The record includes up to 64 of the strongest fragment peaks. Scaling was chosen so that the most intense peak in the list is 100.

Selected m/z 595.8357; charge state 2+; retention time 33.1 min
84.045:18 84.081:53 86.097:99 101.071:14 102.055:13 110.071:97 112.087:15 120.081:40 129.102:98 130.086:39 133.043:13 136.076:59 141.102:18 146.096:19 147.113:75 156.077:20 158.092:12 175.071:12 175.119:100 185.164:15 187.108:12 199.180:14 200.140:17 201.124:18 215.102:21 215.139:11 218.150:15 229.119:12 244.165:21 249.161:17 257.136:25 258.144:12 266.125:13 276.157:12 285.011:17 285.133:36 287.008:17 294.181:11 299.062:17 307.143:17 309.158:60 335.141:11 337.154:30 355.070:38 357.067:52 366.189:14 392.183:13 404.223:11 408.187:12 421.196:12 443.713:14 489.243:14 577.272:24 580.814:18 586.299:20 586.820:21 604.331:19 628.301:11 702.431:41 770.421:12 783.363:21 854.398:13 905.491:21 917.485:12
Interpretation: SSTGRPIAFVR 0.99
Modified residues: none
Precursor mass error: +0.1 ppm
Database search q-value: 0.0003
Protein: SRA stem-loop-interacting RNA-binding protein, mitochondrial (Slirp, Q9D8T7)
Position in protein: 14-24
Measured neutral mass: 1189.657 Da
Interpreted peaks:
- immonium L/I, 86.10
- immonium R-17, 112.09
- immonium F, 120.08
- y1-17, 158.09
- b2, 175.07
- y1, 175.12
- b6-17^2, 285.13
- y3-17, 404.22
- b5, 489.24
- b6, 586.30
- p-18^2, 586.82
- y6, 702.43
- b8, 770.42
- b9, 917.49

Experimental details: Sampled organism(s): Mus musculus. The sample: strain: C57BL/6; material: jejunum enterocytes. Digestion: trypsin. Fragmentation | HCD.